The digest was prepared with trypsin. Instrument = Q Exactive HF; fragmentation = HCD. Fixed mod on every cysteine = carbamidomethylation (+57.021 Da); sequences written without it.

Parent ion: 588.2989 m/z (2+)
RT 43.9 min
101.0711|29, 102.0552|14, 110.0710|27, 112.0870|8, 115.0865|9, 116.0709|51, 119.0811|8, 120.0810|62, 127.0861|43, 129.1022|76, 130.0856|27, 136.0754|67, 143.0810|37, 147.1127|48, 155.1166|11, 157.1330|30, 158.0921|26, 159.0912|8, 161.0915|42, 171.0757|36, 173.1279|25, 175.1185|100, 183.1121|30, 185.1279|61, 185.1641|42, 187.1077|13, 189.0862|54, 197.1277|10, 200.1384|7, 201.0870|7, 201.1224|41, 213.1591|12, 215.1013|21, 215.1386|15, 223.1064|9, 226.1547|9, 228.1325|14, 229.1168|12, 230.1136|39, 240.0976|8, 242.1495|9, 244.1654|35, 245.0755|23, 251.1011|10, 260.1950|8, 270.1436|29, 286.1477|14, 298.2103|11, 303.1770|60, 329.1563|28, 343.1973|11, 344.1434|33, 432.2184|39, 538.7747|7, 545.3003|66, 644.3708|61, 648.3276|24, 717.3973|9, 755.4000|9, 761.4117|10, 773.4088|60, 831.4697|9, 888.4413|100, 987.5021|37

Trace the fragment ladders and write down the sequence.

Precursor m/z 588.2989, charge 2+, neutral mass 1174.583 Da.

In the y series, reading runs from the C-terminus and begins at water plus a proton (19.018):
y1 175.1185: +156.1007 = R
y? 303.1770: +128.0585 = a gap that may be Q, or A + G (this step gives no order)
y? 432.2184: +129.0414 = E
y? 545.3003: +113.0819 = L/I
y? 644.3708: +99.0705 = V
y? 773.4088: +129.0380 = E
y? 888.4413: +115.0325 = D
y? 987.5021: +99.0608 = V
Going from the last y ion to the whole peptide (MH+): 188.09 = a gap that may be S + T (this step gives no order)

So far the sequence reads [gap 188.09]VDEVLE[gap 128.0585]R, with masses in place of the unread parts. Any L could be I.

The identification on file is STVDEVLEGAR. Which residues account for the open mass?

ST accounts for the 188.09 gap (calc. 188.080).
GA accounts for the 128.0585 gap (calc. 128.059).
Its calculated mass is 1174.583 Da, and the precursor gives 1174.583.

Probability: 0.99
Annotated peaks: 175.1185 is y_1, 888.4413 is y_8, 545.3003 is y_5, 644.3708 is y_6, 303.1770 is y_3, 773.4088 is y_7, 189.0862 is b_2, 161.0915 is a_2, 432.2184 is y_4, 987.5021 is y_9, 171.0757 is b_2-H2O, 344.1434 is VDE internal, 270.1436 is b_3-H2O, 158.0921 is y_1-NH3, 102.0552 is imm. E, 286.1477 is y_3-NH3, 755.4000 is y_7-H2O, 112.0870 is imm. R-NH3